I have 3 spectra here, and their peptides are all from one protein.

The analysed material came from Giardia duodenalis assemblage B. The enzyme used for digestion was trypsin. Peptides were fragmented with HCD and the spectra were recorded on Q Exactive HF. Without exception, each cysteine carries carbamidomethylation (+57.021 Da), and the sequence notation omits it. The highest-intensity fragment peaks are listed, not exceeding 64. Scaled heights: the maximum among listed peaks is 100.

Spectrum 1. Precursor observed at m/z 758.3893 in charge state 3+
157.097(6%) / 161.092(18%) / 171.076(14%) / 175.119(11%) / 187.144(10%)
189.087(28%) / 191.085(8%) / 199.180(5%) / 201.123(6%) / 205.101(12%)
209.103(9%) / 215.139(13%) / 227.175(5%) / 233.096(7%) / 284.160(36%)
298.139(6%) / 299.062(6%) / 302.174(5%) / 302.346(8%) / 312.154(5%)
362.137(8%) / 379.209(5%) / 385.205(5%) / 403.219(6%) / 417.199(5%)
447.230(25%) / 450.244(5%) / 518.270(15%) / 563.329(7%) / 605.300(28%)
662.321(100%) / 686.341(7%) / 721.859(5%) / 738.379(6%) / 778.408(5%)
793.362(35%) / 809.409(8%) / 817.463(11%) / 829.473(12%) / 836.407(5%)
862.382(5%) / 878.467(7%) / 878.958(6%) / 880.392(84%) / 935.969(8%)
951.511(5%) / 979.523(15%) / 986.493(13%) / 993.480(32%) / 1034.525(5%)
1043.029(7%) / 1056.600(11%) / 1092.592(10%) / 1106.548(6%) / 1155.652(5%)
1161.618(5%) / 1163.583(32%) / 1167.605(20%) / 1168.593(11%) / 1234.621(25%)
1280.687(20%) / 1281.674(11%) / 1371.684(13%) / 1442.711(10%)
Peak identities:
| m/z | ion |
|---|---|
| 175.119 | y1 |
| 447.230 | y4 |
| 518.270 | y5 |
| 605.300 | y6 |
| 662.321 | y7 |
| 793.362 | y8 |
| 880.392 | y9 |
| 993.480 | y10 |
| 1106.548 | y11 |
| 1163.583 | y12 |
| 1234.621 | y13 |
| 1371.684 | y14 |
| 686.341 | y14^2+ |
| 1442.711 | y15 |
| 721.859 | y15^2+ |
| 778.408 | y16^2+ |
| 935.969 | y19^2+ |
| 986.493 | y20^2+ |
| 1043.029 | y21^2+ |
| 189.087 | b2 |
| 302.174 | b3 |
| 403.219 | b4 |
| 1167.605 | b12 |
| 1280.687 | b13 |
| 862.382 | y9-H2O |
| 1034.525 | y21-NH3^2+ |
| 171.076 | b2-H2O |
| 284.160 | b3-H2O |
| 385.205 | b4-H2O |
| 161.092 | a2 |
| 187.144 | int. TL-CO |
| 199.180 | int. LI-CO |
| 201.123 | int. SL |
| 209.103 | int. AH |
| 215.139 | int. TL |
| 227.175 | int. LI |
| 379.209 | int. HAGI |
| 417.199 | int. LTDS |
Proposed sequence: STLTDSLIAHAGIISMGSAGNTR
Probability: 99%

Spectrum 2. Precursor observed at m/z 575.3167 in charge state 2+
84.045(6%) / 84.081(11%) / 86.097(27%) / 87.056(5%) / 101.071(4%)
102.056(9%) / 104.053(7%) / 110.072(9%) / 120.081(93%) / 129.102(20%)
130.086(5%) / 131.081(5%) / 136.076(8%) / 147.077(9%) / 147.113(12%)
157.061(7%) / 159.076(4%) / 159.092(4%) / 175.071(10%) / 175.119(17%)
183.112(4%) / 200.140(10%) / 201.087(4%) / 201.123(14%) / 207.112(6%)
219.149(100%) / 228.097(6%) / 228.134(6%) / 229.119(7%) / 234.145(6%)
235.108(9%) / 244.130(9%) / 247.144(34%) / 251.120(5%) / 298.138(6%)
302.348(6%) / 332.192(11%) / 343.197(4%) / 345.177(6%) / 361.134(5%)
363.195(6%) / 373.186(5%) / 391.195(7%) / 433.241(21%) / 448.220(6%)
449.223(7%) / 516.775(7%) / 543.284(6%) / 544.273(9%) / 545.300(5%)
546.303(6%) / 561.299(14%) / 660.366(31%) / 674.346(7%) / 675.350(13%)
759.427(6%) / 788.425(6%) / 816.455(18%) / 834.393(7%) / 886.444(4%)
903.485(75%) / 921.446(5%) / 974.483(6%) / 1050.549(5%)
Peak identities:
| m/z | ion |
|---|---|
| 147.113 | y1 |
| 332.192 | y3 |
| 433.241 | y4 |
| 561.299 | y5 |
| 660.366 | y6 |
| 759.427 | y7 |
| 816.455 | y8 |
| 903.485 | y9 |
| 1050.549 | y10 |
| 247.144 | b2 |
| 391.195 | b4 |
| 129.102 | y1-H2O |
| 130.086 | y1-NH3 |
| 543.284 | y5-H2O |
| 544.273 | y5-NH3 |
| 516.775 | y10-H2O^2+ |
| 373.186 | b4-H2O |
| 219.149 | a2 |
| 131.081 | int. TG-CO |
| 159.076 | int. TG |
| 200.140 | int. VQ-CO |
| 207.112 | int. FS-CO |
| 228.134 | int. VQ |
| 235.108 | int. FS |
| 244.130 | int. SGV |
| 343.197 | int. SGVV |
| 84.045 | imm Q-NH3 |
| 84.081 | imm K-NH3 |
| 101.071 | imm Q |
| 120.081 | imm F |
Proposed sequence: VFSGVVQTGQK
Probability: 99%

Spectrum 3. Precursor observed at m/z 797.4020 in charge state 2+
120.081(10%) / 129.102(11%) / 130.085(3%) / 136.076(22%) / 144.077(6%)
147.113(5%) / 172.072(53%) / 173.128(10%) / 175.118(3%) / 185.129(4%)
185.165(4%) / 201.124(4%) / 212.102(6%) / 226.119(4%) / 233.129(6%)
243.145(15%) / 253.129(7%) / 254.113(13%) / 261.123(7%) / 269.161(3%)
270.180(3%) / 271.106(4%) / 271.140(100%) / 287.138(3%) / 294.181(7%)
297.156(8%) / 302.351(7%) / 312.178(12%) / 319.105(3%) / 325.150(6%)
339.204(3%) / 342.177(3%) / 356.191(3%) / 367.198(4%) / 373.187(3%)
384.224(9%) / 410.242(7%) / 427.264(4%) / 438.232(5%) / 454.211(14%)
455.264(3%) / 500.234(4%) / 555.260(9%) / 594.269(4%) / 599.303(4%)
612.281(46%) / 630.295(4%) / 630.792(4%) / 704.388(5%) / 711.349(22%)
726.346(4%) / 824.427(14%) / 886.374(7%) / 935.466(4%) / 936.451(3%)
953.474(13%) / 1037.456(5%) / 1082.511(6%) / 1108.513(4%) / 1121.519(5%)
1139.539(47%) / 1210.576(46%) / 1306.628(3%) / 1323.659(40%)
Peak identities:
| m/z | ion |
|---|---|
| 147.113 | y1 |
| 294.181 | y2 |
| 454.211 | y3 |
| 555.260 | y4 |
| 612.281 | y5 |
| 711.349 | y6 |
| 824.427 | y7 |
| 953.474 | y8 |
| 1082.511 | y9 |
| 1139.539 | y10 |
| 1210.576 | y11 |
| 1323.659 | y12 |
| 172.072 | b2 |
| 271.140 | b3 |
| 384.224 | b4 |
| 455.264 | b5 |
| 129.102 | y1-H2O |
| 130.085 | y1-NH3 |
| 594.269 | y5-H2O |
| 935.466 | y8-H2O |
| 936.451 | y8-NH3 |
| 1121.519 | y10-H2O |
| 1306.628 | y12-NH3 |
| 253.129 | b3-H2O |
| 254.113 | b3-NH3 |
| 367.198 | b4-NH3 |
| 438.232 | b5-NH3 |
| 144.077 | a2 |
| 243.145 | a3 |
| 427.264 | a5 |
| 185.129 | int. LA |
| 270.180 | int. GVL |
| 319.105 | int. GTC |
| 120.081 | imm F |
Proposed sequence: NGVLAGEELVGTCFK
Probability: 99%

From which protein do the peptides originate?
Protein Translation Elongation factor 2 (EF-2) (QR46_1356, A0A132NX19).

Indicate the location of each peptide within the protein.
STLTDSLIAHAGIISMGSAGNTR (33-55), VFSGVVQTGQK (448-458), NGVLAGEELVGTCFK (729-743).

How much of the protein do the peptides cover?
49 out of 898 residues (5%).